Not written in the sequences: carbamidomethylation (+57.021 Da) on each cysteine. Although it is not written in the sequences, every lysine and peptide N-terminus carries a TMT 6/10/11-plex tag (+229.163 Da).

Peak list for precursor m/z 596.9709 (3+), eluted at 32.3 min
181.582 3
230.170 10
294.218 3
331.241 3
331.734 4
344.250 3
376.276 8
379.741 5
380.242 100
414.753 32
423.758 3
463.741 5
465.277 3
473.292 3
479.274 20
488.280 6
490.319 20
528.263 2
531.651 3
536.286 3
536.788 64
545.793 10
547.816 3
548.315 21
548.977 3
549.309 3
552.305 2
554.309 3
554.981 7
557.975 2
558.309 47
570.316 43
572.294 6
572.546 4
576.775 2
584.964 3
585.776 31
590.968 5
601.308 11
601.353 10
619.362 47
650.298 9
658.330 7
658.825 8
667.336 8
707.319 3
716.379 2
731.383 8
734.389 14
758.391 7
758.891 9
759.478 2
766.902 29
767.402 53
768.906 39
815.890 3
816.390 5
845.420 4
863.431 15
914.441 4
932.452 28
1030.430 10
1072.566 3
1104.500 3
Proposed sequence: KGDS[Phospho]EDENK
Match probability: 0.99
Modified residues: phosphorylation on S4
Formula: C63[13C]12H125N15[15N]3O29P
Calculated monoisotopic mass: 1787.8911 Da
Explained intensity: 56%
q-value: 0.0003
Species: Plasmodium falciparum
Precursor neutral mass: 1787.891 Da
Labelled peaks: 230.170 intact tag | 294.218 b1++ | 376.276 y1+ | 380.242 b3++ | 414.753 b4-H3PO4++ | 463.741 b4++ | 473.292 y2-NH3+ | 479.274 b5-H3PO4++ | 490.319 y2+ | 528.263 b5++ | 536.788 b6-H3PO4++ | 576.775 b6-H2O++ | 585.776 b6++ | 590.968 parent-H2O+++ | 601.308 b7-H3PO4++ | 601.353 y3-H2O+ | 619.362 y3+ | 650.298 b7++ | 658.330 b8-H3PO4++ | 707.319 b8++ | 716.379 y4-H2O+ | 734.389 y4+ | 759.478 b3+ | 845.420 y5-H2O+ | 863.431 y5+ | 932.452 y6-H3PO4+ | 1030.430 y6+ | 1072.566 b6-H3PO4+ | 1104.500 y8-H3PO4+

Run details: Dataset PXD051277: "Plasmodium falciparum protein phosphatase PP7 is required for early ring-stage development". The sample was taken from Plasmodium falciparum 3D7. The sample: strain: 3D7 DiCre PP7-HA:loxP; material: schizonts (saponin-lysed parasite pellet); medium: RPMI 1640 with Albumax II in human erythrocytes; extract: SMOAC phosphopeptide enrichment, basic reversed-phase fractionation; tmt channels: vehicle (DMSO) vs rapamycin-induced PP7 disruption, 5 each; fraction: fraction 4. Digestion was done with trypsin. Instrument and fragmentation method: Orbitrap Eclipse, CID.